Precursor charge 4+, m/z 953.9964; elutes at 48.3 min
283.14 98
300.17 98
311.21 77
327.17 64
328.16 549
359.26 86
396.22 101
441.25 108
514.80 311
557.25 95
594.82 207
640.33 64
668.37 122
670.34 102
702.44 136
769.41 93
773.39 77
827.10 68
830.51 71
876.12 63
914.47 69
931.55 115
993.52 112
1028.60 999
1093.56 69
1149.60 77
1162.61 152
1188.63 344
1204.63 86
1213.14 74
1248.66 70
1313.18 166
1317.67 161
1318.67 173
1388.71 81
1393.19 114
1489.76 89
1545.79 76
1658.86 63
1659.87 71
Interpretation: (+57.02)-GNVINLSLGFSHPVDHQLPAGITAEC(+57.02)PTQTEIVLK
Conf.: very low
Peak identities: 300.17 (a3); 327.17 (internal PTQ); 328.16 (b3); 359.26 (y3); 441.25 (b4); 514.80 (y9++); 557.25 (internal PTQTE); 594.82 (y10++); 640.33 (b12-NH3++); 668.37 (b6); 670.34 (internal PTQTEI); 702.44 (y6); 914.47 (y17++); 931.55 (y8); 993.52 (b18++); 1028.60 (y9); 1162.61 (b22++); 1188.63 (y10); 1204.63 (b23-NH3++); 1213.14 (b23++); 1248.66 (b24++); 1313.18 (b25++); 1317.67 (y11); 1318.67 (y24-H2O++); 1388.71 (y12); 1393.19 (b26++); 1489.76 (y13); 1659.87 (y15)

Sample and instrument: Sample conditions: method: data-dependent acquisition. Cleaved with trypsin. Peptide fragmentation: HCD.